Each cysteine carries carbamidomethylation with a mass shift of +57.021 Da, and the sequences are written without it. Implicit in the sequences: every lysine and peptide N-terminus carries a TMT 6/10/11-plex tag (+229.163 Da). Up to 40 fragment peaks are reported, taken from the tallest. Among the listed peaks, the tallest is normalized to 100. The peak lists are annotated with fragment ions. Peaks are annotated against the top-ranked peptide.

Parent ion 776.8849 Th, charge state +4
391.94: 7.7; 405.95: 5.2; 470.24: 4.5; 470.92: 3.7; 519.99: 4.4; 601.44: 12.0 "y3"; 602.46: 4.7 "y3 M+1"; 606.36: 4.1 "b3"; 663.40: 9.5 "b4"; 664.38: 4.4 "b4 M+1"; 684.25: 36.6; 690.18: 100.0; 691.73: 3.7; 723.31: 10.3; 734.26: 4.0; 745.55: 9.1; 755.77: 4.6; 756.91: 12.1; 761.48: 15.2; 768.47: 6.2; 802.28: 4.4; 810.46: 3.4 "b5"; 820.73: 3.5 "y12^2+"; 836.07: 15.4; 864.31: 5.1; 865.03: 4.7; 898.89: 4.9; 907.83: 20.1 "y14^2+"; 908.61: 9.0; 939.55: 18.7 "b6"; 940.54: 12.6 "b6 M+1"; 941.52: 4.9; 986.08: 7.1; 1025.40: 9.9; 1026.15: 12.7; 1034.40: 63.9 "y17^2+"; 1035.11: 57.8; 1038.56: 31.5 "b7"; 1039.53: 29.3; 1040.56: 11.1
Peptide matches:
- QTM[+15.9949]GFEVPGVSSEENGHSFHTPQK [99%]
Modified residues: oxidation on M3
Chemical formula: C129[13C]8H208N34[15N]2O44S
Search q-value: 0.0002
Protein: HBS1-like protein (HBS1L, Q9Y450)
Location: 172-195
Taxon: Homo sapiens
Order taken from the database: Q1-M3, P8-V10, E13-T21, P22-K24

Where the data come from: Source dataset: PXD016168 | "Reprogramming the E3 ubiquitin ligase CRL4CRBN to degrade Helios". This sample is of Homo sapiens origin. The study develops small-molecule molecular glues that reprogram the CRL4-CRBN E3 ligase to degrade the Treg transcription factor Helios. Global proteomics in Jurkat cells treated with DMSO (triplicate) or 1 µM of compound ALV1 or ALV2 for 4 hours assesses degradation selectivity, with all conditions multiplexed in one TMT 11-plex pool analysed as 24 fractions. The sample: run type: fraction series; strain: Jurkat; material: cells; health: T-cell acute lymphoblastic leukemia cell line; time: 4 hours; tmt channels: vehicle (DMSO) x3, ALV1 1 µM, ALV2 1 µM; fraction: 20. Proteolytic enzyme: trypsin. Measured on Orbitrap Fusion Lumos (CID). The fragment scans are low resolution (about ±0.5 m/z).